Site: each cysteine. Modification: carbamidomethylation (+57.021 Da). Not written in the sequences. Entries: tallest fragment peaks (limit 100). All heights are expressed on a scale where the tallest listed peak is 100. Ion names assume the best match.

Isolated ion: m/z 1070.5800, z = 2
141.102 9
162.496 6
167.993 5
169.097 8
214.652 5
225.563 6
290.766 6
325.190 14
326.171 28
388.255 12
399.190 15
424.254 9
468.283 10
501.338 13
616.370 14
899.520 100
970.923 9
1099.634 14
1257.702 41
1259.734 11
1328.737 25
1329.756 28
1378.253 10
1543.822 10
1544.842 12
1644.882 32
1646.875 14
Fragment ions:
141.102,a(2)
169.097,b(2)
326.171,int PLN[Deamidated]
388.255,y(3)
399.190,int PSVD
501.338,y(4)
616.370,y(5)
899.520,y(8)
1099.634,y(10)
1257.702,y(12)
1328.737,y(13)
1543.822,y(15)
1644.882,y(16)
Sequence: APLN[Deamidated]VTNTAGTSLPSVDLLQK (prob. 90%); APLNVTNTAGTSLPSVDLLQK isolated at M+1 (prob. 5%)
Modifications: deamidation on N4
Calculated mass: 2139.1423 Da
Intensity explained: 69%
Bond coverage: 10 of 20
Protein: mRNA-decapping enzyme 1A (DCP1A, Q9NPI6)
Residues: 377-397
Measured neutral mass: 2139.145 Da
Order not fixed by the main ion series: A1-P2, L3-V5, N7-T8, G10-T11, S12-L13, P14-V16, L19-K21

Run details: The analysed material came from Homo sapiens. Proteins were digested with trypsin. Which fragmentation method? HCD.